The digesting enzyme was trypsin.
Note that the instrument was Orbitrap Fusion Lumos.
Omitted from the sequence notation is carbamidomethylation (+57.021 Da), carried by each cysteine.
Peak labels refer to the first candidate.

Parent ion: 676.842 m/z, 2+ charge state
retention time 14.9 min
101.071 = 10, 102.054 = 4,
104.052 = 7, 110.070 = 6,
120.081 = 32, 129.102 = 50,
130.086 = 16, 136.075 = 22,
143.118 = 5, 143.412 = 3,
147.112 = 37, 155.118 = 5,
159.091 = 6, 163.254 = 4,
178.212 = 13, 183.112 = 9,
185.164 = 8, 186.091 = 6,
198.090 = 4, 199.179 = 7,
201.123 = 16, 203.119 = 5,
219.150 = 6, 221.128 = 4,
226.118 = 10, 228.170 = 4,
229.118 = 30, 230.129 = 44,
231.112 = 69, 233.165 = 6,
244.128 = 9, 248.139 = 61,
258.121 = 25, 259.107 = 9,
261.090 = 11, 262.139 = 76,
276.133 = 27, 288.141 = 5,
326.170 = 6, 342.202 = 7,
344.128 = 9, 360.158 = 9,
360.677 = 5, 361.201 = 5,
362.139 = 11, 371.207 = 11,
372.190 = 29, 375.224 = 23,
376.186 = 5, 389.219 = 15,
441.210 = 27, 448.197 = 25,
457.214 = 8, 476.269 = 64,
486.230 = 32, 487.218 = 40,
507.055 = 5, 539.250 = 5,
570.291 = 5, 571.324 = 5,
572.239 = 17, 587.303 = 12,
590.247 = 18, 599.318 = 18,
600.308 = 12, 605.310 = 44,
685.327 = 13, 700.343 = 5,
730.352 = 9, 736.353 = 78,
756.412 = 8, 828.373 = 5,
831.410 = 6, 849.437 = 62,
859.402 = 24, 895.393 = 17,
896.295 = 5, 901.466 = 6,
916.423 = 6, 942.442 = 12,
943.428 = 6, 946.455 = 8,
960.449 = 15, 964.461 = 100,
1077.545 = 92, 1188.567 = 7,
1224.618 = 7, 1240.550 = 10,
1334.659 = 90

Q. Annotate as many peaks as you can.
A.
* 147.112 = y1+
* 262.139 = y2+
* 375.224 = y3+
* 476.269 = y4+
* 605.310 = y5+
* 736.353 = y6+
* 849.437 = y7+
* 964.461 = y8+
* 1077.545 = y9+
* 1224.618 = y10+
* 276.133 = b2+
* 389.219 = b3+
* 129.102 = y1-H2O+
* 130.086 = y1-NH3+
* 244.128 = y2-H2O+
* 587.303 = y5-H2O+
* 946.455 = y8-H2O+
* 258.121 = b2-H2O+
* 259.107 = b2-NH3+
* 371.207 = b3-H2O+
* 372.190 = b3-NH3+
* 486.230 = b4-H2O+
* 487.218 = b4-NH3+
* 599.318 = b5-H2O+
* 600.308 = b5-NH3+
* 730.352 = b6-H2O+
* 859.402 = b7-H2O+
* 960.449 = b8-H2O+
* 1188.567 = b10-H2O+
* 101.071 = a1+
* 248.139 = a2+
* 201.123 = int LD-CO
* 229.118 = int LD
* 261.090 = int ME
* 342.202 = int LDL
* 344.128 = int MET-H2O
* 360.158 = int DLM
* 362.139 = int MET
* 376.186 = int FLD
* 102.054 = imm. E
* 104.052 = imm. M
* 120.081 = imm. F

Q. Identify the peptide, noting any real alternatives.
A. QFLDLMETIDK, 99%

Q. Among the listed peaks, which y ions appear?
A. y1, y2, y3, y4, y5, y6, y7, y8, y9 and y10.

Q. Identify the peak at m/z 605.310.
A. The m/z 605.310 peak is y5+, meaning the last 5 residues (ETIDK), charge 1+.

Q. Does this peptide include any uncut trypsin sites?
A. None present.

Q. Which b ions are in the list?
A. b2 and b3.